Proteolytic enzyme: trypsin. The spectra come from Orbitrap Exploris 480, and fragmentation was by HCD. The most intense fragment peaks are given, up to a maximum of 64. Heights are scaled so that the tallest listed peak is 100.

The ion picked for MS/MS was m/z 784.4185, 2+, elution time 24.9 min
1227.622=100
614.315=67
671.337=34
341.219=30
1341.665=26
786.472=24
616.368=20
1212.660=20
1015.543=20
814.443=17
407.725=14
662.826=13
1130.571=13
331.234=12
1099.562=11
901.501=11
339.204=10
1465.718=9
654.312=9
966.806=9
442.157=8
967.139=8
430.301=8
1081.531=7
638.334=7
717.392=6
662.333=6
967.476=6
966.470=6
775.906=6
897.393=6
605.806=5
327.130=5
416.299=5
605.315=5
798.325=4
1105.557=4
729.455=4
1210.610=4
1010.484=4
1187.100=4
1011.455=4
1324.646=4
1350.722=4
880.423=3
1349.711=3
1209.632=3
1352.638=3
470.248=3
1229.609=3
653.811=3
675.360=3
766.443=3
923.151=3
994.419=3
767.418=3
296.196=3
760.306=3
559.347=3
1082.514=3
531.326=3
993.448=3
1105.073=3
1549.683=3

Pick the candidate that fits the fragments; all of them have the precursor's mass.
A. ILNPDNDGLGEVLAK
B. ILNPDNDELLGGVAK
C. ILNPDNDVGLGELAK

Choose A, ILNPDNDGLGEVLAK. b and y ions with a match: 14 for A, 9 for B and 10 for C.

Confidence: very strong, 99%
Peak identities: 327.130 (internal NPD) | 331.234 (y3) | 341.219 (b3) | 430.301 (y4) | 442.157 (internal PDND) | 559.347 (y5) | 605.315 (y12-H2O++) | 605.806 (y12-NH3++) | 614.315 (y12++) | 616.368 (y6) | 662.333 (y13-H2O++) | 662.826 (y13-NH3++) | 671.337 (y13++) | 729.455 (y7) | 775.906 (precursor-NH3++) | 786.472 (y8) | 901.501 (y9) | 1015.543 (y10) | 1130.571 (y11) | 1227.622 (y12) | 1324.646 (y13-NH3) | 1341.665 (y13)